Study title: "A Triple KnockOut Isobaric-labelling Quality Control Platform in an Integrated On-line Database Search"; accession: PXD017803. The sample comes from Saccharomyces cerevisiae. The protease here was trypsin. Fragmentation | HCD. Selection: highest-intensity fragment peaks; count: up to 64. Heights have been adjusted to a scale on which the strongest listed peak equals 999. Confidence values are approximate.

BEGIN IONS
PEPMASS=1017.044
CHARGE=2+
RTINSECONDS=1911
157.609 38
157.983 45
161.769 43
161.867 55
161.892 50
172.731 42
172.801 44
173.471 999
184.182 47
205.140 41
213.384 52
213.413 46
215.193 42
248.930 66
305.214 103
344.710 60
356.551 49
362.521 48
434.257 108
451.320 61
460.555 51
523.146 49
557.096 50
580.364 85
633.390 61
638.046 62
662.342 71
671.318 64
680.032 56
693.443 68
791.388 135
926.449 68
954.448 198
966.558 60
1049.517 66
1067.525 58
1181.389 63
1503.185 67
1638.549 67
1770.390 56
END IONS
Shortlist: {"[iTRAQ8plex]-ENNEYISWLEK[iTRAQ8plex]": "99%"}
PTMs: an iTRAQ 8-plex tag on the N-terminus and an iTRAQ 8-plex tag on K11 | Share of listed intensity explained: 31% | Bond coverage: 8 of 10 | Protein: Mitochondrial acidic protein MAM33 (MAM33, P40513) | Protein positions: 250-260 | Species: Saccharomyces cerevisiae | Observed mass: 2032.073 Da | Residues whose order the peaks leave open: S7-W8
Fragment ions:
y(1) 451.320
y(2) 580.364
y(3) 693.443
y(5) 966.558
b(1) 434.257
b(3) 662.342
b(4) 791.388
b(5) 954.448
b(6) 1067.525
b(6)-H2O 1049.517
a(5) 926.449
cleaved tag 305.214